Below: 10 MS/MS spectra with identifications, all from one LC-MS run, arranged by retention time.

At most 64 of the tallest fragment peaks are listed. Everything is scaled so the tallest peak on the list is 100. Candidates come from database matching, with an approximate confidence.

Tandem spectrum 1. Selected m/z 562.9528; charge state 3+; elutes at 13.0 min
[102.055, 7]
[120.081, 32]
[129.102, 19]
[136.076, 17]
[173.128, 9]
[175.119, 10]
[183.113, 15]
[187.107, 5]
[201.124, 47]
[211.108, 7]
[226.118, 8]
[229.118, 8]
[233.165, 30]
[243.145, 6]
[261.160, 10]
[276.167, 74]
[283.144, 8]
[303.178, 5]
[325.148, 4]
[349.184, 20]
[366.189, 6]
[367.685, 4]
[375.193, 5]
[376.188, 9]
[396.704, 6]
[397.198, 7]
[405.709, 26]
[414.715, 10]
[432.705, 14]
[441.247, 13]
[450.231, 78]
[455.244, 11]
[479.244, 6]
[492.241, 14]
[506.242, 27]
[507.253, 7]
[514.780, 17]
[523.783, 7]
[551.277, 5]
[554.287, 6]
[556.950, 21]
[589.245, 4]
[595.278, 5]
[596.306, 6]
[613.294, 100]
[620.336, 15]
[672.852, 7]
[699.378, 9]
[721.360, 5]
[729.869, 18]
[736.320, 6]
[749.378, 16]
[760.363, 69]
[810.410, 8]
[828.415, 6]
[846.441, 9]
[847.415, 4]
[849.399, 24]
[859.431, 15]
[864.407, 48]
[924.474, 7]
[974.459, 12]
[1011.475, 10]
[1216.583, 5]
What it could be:
1. EVNKNKDVFYTSSR (prob. 99%)
Mass error: -0.4 ppm; Intensity explained: 52%; Protein match: Aspartate kinase (Celly_1737, F0RBD9); Order not shown by the fragments: E1-V2, K4-K6
Identified fragments: 102.055 a(1); 120.081 immonium F; 136.076 immonium Y; 175.119 y(1); 201.124 a(2); 211.108 b(2)-18; 229.118 b(2); 243.145 int(NK); 325.148 b(3)-18; 349.184 y(3); 405.709 b(7)-18^2; 414.715 b(7)^2; 450.231 y(4); 455.244 b(8)-18^2; 556.950 parent-18^3; 595.278 y(5)-18; 613.294 y(5); 672.852 y(11)^2; 721.360 y(12)-17^2; 729.869 y(12)^2; 760.363 y(6); 810.410 b(7)-18; 828.415 b(7); 859.431 y(7); 974.459 y(8)
Probable second peptide in the scan: LFDEKTDTR [z=2] - 261.160 b(2); 276.167 y(2); 376.188 b(3); 492.241 y(4); 620.336 y(5); 749.378 y(6); 849.399 b(7); 864.407 y(7); 1011.475 y(8)

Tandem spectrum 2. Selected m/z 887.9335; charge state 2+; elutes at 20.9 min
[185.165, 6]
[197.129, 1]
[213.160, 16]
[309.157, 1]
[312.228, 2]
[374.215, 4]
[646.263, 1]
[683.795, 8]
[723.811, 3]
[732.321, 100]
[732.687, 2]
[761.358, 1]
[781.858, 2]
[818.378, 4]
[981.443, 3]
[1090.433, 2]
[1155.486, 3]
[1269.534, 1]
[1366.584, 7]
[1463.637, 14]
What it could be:
1. IVVPPNC[+71.0371]YGGTNDQAR (prob. 90%)
Protein match: Cys/Met metabolism pyridoxal-phosphate-dependent protein (Celly_3067, F0RDE2)
Identified fragments: 185.165 a(2); 197.129 int(VP); 213.160 b(2); 309.157 int(PPN); 312.228 b(3); 374.215 y(3); 646.263 int(PPNC[+71.0371]Y); 683.795 y(12)^2; 723.811 y(13)-17^2; 732.321 y(13)^2; 761.358 y(7); 781.858 y(14)^2; 818.378 y(8); 981.443 y(9); 1155.486 y(10); 1269.534 y(11); 1366.584 y(12); 1463.637 y(13)

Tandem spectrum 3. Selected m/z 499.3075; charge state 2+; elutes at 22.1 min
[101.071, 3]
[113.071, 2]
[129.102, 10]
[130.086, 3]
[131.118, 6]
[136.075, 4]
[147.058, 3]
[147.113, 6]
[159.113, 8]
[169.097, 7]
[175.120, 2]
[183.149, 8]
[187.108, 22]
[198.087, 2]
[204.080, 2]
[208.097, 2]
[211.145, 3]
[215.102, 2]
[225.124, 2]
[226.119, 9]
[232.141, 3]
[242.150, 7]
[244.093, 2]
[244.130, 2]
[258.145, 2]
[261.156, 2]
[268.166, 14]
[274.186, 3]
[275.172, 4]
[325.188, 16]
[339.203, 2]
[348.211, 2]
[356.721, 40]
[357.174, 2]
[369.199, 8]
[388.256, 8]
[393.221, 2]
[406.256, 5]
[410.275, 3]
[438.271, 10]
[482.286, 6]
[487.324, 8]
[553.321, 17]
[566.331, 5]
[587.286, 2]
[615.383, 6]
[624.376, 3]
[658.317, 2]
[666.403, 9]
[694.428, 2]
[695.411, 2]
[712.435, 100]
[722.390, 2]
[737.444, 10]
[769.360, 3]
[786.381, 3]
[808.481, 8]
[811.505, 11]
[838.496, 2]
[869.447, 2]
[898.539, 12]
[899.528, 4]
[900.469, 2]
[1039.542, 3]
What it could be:
1. VSVPQVIQK (prob. 99%)
Mass error: +3.7 ppm; Intensity explained: 68%; Protein match: PASTA domain containing protein (Celly_0564, F0RAK6); Order not shown by the fragments: none
Identified fragments: 101.071 immonium Q; 129.102 y(1)-18; 130.086 y(1)-17; 147.113 y(1); 159.113 a(2); 169.097 b(2)-18; 187.108 b(2); 226.119 int(PQ); 242.150 int(IQ); 258.145 y(2)-17; 268.166 b(3)-18; 275.172 y(2); 325.188 int(VPQ); 348.211 y(6)-17^2; 356.721 y(6)^2; 388.256 y(3); 406.256 y(7)^2; 438.271 int(PQVI); 487.324 y(4); 566.331 int(PQVIQ); 615.383 y(5); 695.411 y(6)-17; 712.435 y(6); 811.505 y(7); 898.539 y(8)

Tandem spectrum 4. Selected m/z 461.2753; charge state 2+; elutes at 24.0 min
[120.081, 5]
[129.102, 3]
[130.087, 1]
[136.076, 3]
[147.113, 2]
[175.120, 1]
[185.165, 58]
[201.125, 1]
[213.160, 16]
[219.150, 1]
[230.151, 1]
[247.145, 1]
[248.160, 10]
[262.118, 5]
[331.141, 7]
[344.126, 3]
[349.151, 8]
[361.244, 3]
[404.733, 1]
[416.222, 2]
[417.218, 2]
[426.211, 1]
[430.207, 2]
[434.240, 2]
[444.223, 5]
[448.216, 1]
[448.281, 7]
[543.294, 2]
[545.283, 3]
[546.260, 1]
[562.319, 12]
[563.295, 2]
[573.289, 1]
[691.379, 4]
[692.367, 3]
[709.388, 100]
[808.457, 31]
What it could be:
1. IVFNSITK (prob. 99%)
Mass error: +3.2 ppm; Intensity explained: 90%; Protein match: DNA topoisomerase 1 (topA, F0RCB6); Order not shown by the fragments: none
Identified fragments: 120.081 immonium F; 129.102 y(1)-18; 130.087 y(1)-17; 147.113 y(1); 185.165 a(2); 201.125 int(SI); 213.160 b(2); 219.150 int(VF-28); 230.151 y(2)-18; 247.145 int(VF); 248.160 y(2); 262.118 int(FN); 331.141 int(FNS-18); 349.151 int(FNS); 361.244 y(3); 404.733 y(7)^2; 448.281 y(4); 543.294 b(5)-18; 562.319 y(5); 691.379 y(6)-18; 692.367 y(6)-17; 709.388 y(6); 808.457 y(7)

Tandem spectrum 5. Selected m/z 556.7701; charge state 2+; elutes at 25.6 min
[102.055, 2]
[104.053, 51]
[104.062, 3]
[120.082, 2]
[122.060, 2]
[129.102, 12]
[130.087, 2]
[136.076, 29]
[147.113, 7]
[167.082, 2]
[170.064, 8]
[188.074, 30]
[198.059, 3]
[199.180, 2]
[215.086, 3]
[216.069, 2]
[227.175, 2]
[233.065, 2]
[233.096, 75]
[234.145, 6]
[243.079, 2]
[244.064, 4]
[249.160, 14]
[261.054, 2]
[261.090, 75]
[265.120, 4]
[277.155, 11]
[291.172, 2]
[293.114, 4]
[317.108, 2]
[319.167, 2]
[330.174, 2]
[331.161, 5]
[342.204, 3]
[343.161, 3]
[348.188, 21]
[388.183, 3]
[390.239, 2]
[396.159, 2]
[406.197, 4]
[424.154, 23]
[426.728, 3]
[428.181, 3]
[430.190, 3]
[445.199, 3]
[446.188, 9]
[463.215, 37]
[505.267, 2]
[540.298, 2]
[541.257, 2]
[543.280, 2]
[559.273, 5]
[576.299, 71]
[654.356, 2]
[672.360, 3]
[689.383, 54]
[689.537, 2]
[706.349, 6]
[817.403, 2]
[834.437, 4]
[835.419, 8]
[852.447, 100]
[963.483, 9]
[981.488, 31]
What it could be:
1. MEYLLDNSK (prob. 99%)
Mass error: +3.3 ppm; Intensity explained: 88%; Protein match: DinB-like domain-containing protein (Celly_1063, F0RET7); Order not shown by the fragments: none
Identified fragments: 102.055 immonium E; 104.053 immonium M; 129.102 y(1)-18; 130.087 y(1)-17; 136.076 immonium Y; 147.113 y(1); 199.180 int(LL-28); 227.175 int(LL); 233.096 a(2); 234.145 y(2); 243.079 b(2)-18; 249.160 int(YL-28); 261.090 b(2); 265.120 int(EY-28); 277.155 int(YL); 293.114 int(EY); 317.108 int(DNS); 330.174 y(3)-18; 331.161 y(3)-17; 342.204 int(LLD); 343.161 int(LDN); 348.188 y(3); 390.239 int(YLL); 396.159 a(3); 406.197 int(EYL); 424.154 b(3); 426.728 y(7)^2; 430.190 int(LDNS); 446.188 y(4)-17; 463.215 y(4); 505.267 int(YLLD); 559.273 y(5)-17; 576.299 y(5); 672.360 y(6)-17; 689.383 y(6); 834.437 y(7)-18; 835.419 y(7)-17; 852.447 y(7); 963.483 y(8)-18; 981.488 y(8)

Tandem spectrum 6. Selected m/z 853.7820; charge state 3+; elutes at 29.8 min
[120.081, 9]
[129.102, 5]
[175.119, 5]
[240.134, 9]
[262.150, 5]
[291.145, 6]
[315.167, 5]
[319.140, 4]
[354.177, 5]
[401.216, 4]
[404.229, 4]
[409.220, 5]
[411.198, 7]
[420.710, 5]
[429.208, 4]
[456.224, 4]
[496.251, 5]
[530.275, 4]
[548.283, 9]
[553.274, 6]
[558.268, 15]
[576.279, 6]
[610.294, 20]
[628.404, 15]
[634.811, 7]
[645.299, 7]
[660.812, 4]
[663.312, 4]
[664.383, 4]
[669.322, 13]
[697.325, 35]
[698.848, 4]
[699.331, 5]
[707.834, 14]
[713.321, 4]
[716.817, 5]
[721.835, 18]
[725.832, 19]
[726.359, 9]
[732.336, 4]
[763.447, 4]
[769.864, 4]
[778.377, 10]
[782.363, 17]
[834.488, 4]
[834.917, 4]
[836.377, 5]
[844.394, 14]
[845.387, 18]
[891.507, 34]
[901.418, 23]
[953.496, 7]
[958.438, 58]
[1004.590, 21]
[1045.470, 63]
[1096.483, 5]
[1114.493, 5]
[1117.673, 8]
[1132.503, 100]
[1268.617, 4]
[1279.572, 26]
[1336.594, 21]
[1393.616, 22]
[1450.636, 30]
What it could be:
1. FRGHLDNISNNC[+71.0371]LIGAVNAFGKK (prob. 90%)
Protein match: Aconitate hydratase A (Celly_0466, F0R9H9)
Identified fragments: 120.081 immonium F; 129.102 y(1)-18; 420.710 b(7)^2; 634.811 b(11)^2; 664.383 y(6); 713.321 b(12)-17^2; 721.835 b(12)^2; 763.447 y(7); 769.864 b(13)-17^2; 778.377 b(13)^2; 834.488 y(8); 834.917 b(14)^2; 891.507 y(9); 953.496 b(8); 1004.590 y(10); 1117.673 y(11); 1268.617 b(11)
Probable second peptide in the scan: GSLGGGFSSGGFSGGSFSR [z=2] - 175.119 y(1); 262.150 y(2); 315.167 b(4); 409.220 y(3); 429.208 b(6); 496.251 y(4); 553.274 y(5); 576.279 b(7); 610.294 y(6); 663.312 b(8); 697.325 y(7); 844.394 y(8); 901.418 y(9); 958.438 y(10); 1045.470 y(11); 1132.503 y(12); 1279.572 y(13); 1336.594 y(14); 1393.616 y(15); 1450.636 y(16)

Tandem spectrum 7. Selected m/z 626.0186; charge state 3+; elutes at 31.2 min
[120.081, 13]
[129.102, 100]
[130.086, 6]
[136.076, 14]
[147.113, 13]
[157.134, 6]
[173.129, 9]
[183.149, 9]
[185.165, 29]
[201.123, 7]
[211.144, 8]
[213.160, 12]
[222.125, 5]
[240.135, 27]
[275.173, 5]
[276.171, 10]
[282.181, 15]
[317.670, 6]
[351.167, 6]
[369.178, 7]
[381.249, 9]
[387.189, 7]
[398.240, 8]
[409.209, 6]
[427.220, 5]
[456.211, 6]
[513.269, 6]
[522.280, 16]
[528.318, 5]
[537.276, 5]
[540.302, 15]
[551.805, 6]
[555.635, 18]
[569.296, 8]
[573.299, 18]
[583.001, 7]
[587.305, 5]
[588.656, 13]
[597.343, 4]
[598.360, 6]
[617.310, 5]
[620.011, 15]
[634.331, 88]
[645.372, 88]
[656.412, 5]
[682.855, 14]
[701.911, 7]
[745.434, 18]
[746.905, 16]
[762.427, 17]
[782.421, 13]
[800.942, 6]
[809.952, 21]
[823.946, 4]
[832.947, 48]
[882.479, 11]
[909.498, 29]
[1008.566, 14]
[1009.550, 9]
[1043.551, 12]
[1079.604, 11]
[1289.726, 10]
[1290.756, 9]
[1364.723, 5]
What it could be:
1. EKESIPLAVFKPTGFGR (prob. 99%)
Mass error: +4.5 ppm; Intensity explained: 54%; Protein match: Proline dehydrogenase (Celly_2975, F0RCR0); Order not shown by the fragments: P6-L7, T13-R17
Identified fragments: 120.081 immonium F; 173.129 int(SI-28); 183.149 int(IP-28); 201.123 int(SI); 211.144 int(IP); 240.135 b(2)-18; 276.171 int(FK); 282.181 int(PLA); 317.670 y(6)^2; 369.178 b(3)-18; 381.249 int(PLAV); 387.189 b(3); 427.220 int(ESIP); 456.211 b(4)-18; 528.318 int(PLAVF); 537.276 y(5); 540.302 y(10)^2; 569.296 b(5)-18; 583.001 y(16)^3; 587.305 b(5); 617.310 y(6)-17; 620.011 parent-18^3; 634.331 y(6); 645.372 y(12)^2; 656.412 int(PLAVFK); 701.911 y(13)^2; 745.434 y(14)^2; 762.427 y(7); 800.942 y(15)-18^2; 809.952 y(15)^2; 909.498 y(8); 1008.566 y(9); 1079.604 y(10); 1289.726 y(12)

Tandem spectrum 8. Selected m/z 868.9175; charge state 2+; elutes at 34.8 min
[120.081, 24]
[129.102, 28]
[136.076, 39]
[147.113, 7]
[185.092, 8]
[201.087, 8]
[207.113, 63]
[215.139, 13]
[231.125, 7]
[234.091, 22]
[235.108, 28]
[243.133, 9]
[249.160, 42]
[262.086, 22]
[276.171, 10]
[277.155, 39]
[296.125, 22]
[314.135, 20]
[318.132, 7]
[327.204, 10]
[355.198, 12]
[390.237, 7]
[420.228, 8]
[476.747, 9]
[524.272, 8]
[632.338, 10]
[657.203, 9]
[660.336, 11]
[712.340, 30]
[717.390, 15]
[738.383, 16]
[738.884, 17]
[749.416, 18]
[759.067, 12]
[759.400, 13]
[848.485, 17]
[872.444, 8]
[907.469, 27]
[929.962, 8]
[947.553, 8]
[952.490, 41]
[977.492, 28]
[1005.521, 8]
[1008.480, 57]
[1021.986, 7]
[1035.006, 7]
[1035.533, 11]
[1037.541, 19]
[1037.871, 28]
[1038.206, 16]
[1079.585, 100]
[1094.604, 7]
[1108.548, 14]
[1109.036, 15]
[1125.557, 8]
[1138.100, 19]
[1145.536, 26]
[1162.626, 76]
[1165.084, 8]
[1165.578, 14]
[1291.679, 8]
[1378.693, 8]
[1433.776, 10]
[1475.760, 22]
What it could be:
1. SC[+71.0371]PSEPLPEYAFIGR (prob. 90%)
Protein match: Probable GTP-binding protein EngB (engB, F0RDS3)
Identified fragments: 120.081 immonium F; 136.076 immonium Y; 234.091 a(2); 262.086 b(2); 296.125 int(PSE-18); 314.135 int(PSE); 476.747 y(8)^2; 524.272 int(PSEPL); 738.383 y(13)^2; 738.884 y(13)^2 iso1; 952.490 y(8); 1162.626 y(10); 1291.679 y(11); 1378.693 y(12); 1475.760 y(13)

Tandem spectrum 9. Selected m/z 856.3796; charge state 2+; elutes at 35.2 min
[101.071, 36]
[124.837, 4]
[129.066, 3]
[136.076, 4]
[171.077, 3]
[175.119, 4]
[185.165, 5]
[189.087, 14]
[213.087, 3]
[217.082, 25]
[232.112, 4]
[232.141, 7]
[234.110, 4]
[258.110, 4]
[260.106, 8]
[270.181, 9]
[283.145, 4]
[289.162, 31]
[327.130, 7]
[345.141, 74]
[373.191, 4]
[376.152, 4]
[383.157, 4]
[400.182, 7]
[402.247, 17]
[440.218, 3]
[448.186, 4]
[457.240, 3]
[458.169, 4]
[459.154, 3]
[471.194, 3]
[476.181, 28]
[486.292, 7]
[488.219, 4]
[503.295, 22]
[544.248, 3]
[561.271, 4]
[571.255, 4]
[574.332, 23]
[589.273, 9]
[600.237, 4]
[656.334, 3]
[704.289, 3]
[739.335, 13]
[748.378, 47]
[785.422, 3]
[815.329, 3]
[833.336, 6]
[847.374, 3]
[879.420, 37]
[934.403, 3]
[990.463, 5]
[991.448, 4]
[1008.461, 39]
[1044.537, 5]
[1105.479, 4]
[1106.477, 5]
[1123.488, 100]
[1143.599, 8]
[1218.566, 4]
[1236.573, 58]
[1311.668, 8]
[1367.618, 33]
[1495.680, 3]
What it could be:
1. SEQMLDEMC[+71.0371]ATLGGR (prob. 90%)
Protein match: ATP-dependent zinc metalloprotease FtsH (ftsH, F0RAL5)
Identified fragments: 101.071 immonium Q; 175.119 y(1); 189.087 a(2); 217.082 b(2); 232.112 int(QM-28); 232.141 y(2); 258.110 int(EQ); 260.106 int(QM); 289.162 y(3); 327.130 b(3)-18; 345.141 b(3); 373.191 int(QML); 402.247 y(4); 440.218 y(8)^2; 448.186 a(4); 458.169 b(4)-18; 459.154 b(4)-17; 476.181 b(4); 488.219 int(QMLD); 503.295 y(5); 571.255 b(5)-18; 574.332 y(6); 704.289 b(6); 739.335 y(13)-18^2; 748.378 y(7); 815.329 b(7)-18; 833.336 b(7); 847.374 parent-18^2; 879.420 y(8); 1008.461 y(9); 1105.479 y(10)-18; 1106.477 y(10)-18 iso1; 1123.488 y(10); 1218.566 y(11)-18; 1236.573 y(11); 1367.618 y(12); 1495.680 y(13)

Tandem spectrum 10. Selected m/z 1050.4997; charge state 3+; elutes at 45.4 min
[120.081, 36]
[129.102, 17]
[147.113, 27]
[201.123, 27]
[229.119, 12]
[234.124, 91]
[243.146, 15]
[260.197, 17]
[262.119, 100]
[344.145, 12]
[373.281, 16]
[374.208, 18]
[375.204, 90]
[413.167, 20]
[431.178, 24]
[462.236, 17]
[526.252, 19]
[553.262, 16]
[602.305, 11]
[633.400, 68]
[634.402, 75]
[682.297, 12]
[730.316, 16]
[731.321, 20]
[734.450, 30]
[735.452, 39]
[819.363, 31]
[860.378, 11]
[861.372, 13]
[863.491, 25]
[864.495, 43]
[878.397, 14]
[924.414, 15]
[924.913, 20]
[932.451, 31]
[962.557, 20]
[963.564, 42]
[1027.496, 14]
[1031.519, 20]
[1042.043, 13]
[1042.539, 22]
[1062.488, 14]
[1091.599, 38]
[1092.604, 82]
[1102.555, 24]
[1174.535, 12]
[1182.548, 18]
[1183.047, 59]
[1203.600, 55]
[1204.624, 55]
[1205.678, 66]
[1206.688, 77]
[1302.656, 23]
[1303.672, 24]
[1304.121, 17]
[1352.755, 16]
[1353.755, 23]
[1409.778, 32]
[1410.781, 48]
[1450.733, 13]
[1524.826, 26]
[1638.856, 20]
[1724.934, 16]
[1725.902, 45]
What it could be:
1. DLDSINKPGSPEDMSNFVTAVIHEGSFDK (prob. 99%)
Mass error: +3.6 ppm; Intensity explained: 24%; Protein match: L-glutamate gamma-semialdehyde dehydrogenase (Celly_0635, F0RB68); Order not shown by the fragments: D1-L2, I5-K7, P8-S10, P11-F17, G25-D28
Identified fragments: 120.081 immonium F; 129.102 y(1)-18; 147.113 y(1); 201.123 a(2); 229.119 b(2); 344.145 b(3); 413.167 b(4)-18; 431.178 b(4); 526.252 b(5)-18; 553.262 y(5); 602.305 y(11)^2; 682.297 y(6); 819.363 y(7); 924.414 b(17)^2; 924.913 b(17)^2 iso1; 932.451 y(8); 1027.496 b(10); 1031.519 y(9); 1102.555 y(10); 1182.548 y(22)^2; 1203.600 y(11); 1302.656 y(12)
Probable second peptide in the scan: NFLSNNGFIEVETPYLIK [z=2] - 260.197 y(2); 262.119 b(2); 373.281 y(3); 375.204 b(3); 462.236 b(4); 633.400 y(5); 734.450 y(6); 863.491 y(7); 962.557 y(8); 1091.599 y(9)

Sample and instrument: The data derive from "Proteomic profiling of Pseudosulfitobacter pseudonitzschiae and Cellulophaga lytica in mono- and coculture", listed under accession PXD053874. The study covers Cellulophaga lytica and Pseudosulfitobacter pseudonitzschiae. Conditions of this sample: material: cells from agar colonies; medium: RMAR agar (1.2% agar). The peptides come from proteins digested with trypsin. Spectra were recorded on Orbitrap Exploris 480 using HCD fragmentation.